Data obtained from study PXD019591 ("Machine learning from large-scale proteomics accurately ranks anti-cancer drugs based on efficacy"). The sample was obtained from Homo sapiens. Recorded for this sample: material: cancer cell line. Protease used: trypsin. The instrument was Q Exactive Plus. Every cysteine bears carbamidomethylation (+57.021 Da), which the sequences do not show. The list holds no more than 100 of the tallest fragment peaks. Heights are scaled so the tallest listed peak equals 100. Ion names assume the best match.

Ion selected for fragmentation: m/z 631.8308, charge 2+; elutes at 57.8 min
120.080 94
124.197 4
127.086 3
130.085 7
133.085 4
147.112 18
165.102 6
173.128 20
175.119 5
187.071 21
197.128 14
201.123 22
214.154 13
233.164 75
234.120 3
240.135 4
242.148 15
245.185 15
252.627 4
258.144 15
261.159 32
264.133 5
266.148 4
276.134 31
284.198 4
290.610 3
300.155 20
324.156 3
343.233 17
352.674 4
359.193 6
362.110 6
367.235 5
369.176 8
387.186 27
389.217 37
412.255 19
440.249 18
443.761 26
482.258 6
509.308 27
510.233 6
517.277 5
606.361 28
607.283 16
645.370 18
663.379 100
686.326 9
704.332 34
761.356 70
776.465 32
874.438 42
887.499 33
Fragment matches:
- 120.080: Imm-F
- 130.085: y1-NH3+
- 147.112: y1+
- 197.128: int(PV)
- 214.154: int(QL-CO)
- 233.164: a2+
- 242.148: int(QL)
- 261.159: b2+
- 276.134: int(FQ)
- 343.233: y3+
- 352.674: y6++
- 362.110: int(PPS(+79.97))
- 389.217: b3+
- 412.255: y4-H3PO4+
- 509.308: y5-H3PO4+
- 510.233: y4+
- 606.361: y6-H3PO4+
- 607.283: y5+
- 663.379: y7-H3PO4+
- 686.326: y6-H2O+
- 704.332: y6+
- 761.356: y7+
- 776.465: y8-H3PO4+
- 874.438: y8+
Proposed peptide: LFQLGPPS(+79.97)PVK
ID confidence: 99%
PTMs: phosphorylation on S8
Explained intensity: 70%
Backbone bonds with an ion: 8 of 10
Observed mass: 1261.647 Da